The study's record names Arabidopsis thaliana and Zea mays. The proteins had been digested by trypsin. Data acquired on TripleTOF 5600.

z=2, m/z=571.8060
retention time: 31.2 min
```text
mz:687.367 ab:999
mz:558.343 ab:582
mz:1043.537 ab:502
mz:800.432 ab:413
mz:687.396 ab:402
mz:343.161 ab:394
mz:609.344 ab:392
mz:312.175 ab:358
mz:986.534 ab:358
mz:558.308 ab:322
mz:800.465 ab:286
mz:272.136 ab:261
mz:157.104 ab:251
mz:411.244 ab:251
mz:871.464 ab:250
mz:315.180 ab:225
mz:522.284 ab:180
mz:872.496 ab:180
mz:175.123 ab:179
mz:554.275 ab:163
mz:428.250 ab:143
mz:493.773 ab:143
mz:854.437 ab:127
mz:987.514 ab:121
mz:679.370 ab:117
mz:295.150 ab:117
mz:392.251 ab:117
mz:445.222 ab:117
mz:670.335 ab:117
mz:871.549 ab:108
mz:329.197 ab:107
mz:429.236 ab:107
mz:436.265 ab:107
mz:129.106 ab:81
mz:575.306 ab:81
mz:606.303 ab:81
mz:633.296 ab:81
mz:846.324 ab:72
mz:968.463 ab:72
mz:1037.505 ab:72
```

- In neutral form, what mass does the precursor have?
  Mass (neutral) 1141.597 Da, computed as (m/z − 1.00728) × 2.

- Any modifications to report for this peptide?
  The answer is no.

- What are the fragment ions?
  a(2) (129.106), y(1) (175.123), y(2)-NH3 (295.150), y(2) (312.175), b(4) (343.161), y(3) (411.244), y(8)²⁺ (493.773), y(9)²⁺ (522.284), y(4) (558.308), y(5)-NH3 (670.335), y(5) (687.367), y(6) (800.432), y(7)-NH3 (854.437), y(7) (871.464), b(9) (968.463), y(8) (986.534), y(9) (1043.537)

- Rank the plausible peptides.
  VGDALEFVHR, 0.99

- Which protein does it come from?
  Delta(24)-sterol reductase (DIM_0, A0A3L6EK11, Zea mays), residues 402 to 411; number of other genes with the same peptide: 4.

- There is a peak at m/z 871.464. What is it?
  m/z 871.464 is labelled y(7), which refers to the last 7 residues (ALEFVHR), charge 1+.